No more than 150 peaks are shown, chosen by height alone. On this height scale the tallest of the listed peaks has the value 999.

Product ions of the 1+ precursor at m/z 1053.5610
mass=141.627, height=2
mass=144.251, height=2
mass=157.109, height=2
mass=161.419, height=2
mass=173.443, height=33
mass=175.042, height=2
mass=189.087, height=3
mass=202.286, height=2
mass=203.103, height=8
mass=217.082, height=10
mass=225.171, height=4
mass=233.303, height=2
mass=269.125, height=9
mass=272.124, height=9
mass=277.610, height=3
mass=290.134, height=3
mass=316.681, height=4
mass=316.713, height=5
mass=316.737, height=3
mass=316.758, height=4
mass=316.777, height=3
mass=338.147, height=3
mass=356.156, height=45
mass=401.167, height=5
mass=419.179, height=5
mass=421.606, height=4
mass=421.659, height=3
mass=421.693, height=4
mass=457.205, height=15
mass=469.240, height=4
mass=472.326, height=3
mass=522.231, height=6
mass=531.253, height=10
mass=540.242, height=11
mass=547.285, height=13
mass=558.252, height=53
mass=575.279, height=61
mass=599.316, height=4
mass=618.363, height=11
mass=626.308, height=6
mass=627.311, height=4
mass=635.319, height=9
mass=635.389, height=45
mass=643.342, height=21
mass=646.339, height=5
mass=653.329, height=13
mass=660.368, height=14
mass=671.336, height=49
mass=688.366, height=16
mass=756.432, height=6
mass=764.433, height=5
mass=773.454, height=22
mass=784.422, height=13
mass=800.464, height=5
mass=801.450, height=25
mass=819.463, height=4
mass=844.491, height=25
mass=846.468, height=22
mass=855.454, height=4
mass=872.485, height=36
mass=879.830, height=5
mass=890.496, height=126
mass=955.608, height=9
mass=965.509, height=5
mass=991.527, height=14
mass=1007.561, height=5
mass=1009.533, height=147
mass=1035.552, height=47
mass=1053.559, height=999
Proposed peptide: TTSERIIAY
Confidence: secure
Lower-ranked matches: none close
Modified residues: none | Precursor mass error: +3.3 ppm | Share of listed intensity explained: 70% | Bond coverage: 7 of 8 | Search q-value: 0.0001 | Protein: Probable helicase senataxin (SETX, Q7Z333) | Protein positions: 1922-1930 | Protein's organism: Homo sapiens | Precursor neutral mass: 1052.554 Da | Order taken from the database: none
Interpreted peaks: prec at 1053.559; b5 at 575.279; b5-NH3 at 558.252; b6-NH3 at 671.336; prec-H2O at 1035.552; y5 at 635.389; b8 at 872.485; b7 at 801.450; a8 at 844.491; a7 at 773.454; b6 at 688.366; a6 at 660.368; a5 at 547.285; b7-NH3 at 784.422; y5-NH3 at 618.363; b2 at 203.103; b4 at 419.179; y6 at 764.433; b4-H2O at 401.167; b8-NH3 at 855.454; b3 at 290.134

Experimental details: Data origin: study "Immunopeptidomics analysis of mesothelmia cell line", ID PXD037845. The sample was prepared from Homo sapiens. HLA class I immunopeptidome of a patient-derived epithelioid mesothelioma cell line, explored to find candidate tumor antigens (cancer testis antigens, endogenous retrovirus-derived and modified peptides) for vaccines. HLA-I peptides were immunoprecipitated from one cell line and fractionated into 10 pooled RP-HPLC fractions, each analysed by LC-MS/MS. The experiment did not involve protease digestion of the sample. Spectrometer: Orbitrap Fusion.